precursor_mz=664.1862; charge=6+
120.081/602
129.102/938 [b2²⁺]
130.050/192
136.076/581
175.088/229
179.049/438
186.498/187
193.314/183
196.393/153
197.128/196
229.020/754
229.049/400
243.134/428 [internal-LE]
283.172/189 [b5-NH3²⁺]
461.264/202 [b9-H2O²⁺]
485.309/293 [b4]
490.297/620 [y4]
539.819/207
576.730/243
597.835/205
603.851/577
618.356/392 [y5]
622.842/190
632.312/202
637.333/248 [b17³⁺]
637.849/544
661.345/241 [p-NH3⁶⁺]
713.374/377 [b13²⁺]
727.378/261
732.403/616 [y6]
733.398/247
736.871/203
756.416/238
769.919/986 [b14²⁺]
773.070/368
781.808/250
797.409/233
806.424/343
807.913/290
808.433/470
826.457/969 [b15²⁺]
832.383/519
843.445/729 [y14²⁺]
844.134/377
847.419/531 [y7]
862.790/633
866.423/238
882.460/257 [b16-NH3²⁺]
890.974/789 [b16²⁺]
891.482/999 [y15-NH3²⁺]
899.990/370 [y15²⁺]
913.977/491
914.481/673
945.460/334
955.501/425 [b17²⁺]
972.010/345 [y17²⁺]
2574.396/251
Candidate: KKLDPAQSASRENLLEEQGSIALRQEQIDNQTRIT [90%]
Modifications: none
Molecular formula: C166H283N53O60
Calculated monoisotopic mass: 3979.0723 Da
Error: +0.3 ppm
Share of listed intensity explained: 47%
Cleavages seen: 14 of 34
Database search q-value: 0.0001
Protein match: Spectrin alpha chain, non-erythrocytic 1 (SPTAN1, Q13813)
Position in protein: 1022-1056

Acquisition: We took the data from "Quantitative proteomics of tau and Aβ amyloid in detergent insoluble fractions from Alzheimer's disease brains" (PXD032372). Source organism: Homo sapiens. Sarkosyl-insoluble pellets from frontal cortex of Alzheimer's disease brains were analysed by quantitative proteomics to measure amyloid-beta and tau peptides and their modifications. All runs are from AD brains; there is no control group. The sample: material: frontal cortex; clinical group: Alzheimer's disease. Proteins were digested with Lys-N. Acquired on Orbitrap Eclipse with HCD.